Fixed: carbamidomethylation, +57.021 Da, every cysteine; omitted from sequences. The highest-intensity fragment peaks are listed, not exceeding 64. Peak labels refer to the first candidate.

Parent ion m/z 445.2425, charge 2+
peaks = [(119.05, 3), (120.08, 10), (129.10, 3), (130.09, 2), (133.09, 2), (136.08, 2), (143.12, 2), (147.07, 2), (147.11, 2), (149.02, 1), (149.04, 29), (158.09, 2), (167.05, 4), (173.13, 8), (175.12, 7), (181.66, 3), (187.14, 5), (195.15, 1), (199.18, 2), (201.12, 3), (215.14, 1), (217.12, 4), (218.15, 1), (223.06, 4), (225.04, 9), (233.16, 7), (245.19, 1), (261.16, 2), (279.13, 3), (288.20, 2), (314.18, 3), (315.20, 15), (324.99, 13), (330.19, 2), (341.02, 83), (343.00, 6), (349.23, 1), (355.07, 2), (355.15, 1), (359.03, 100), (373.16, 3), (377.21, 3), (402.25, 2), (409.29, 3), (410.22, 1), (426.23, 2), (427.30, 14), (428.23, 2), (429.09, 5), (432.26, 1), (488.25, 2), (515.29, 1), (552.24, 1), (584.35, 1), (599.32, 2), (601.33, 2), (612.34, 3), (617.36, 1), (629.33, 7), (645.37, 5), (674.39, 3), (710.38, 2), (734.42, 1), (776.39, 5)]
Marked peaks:
y(1) +K: 147.11
y(2) +A: 218.15
y(3) +P: 315.20
y(5) +AE: 515.29
y(6) +N: 629.33
y(7) +F: 776.39
b(2) +LF: 261.16
y(1)-H2O: 129.10
y(1)-NH3: 130.09
y(2)-NH3: 201.12
y(4)-H2O: 426.23
b(4)-H2O: 428.23
a(2): 233.16
F immonium: 120.08
First choice: LFNAEPAK
Assignment confidence: 0.90
Also possible: none
Mods: none | Precursor mass error: -0.1 ppm | Bonds covered: 6 of 7 | Protein: Cadmium-induced protein CadI (cadI, P9WIR5) | Location: 23-30 | Protein's organism: Mycobacterium tuberculosis

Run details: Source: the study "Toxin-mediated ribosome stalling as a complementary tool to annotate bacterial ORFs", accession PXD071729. Organism(s): Mycobacterium tuberculosis H37Rv. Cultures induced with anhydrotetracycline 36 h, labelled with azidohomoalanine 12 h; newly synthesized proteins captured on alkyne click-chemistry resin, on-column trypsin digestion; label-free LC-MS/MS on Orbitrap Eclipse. For digestion, trypsin was used. Recorded on Orbitrap Eclipse.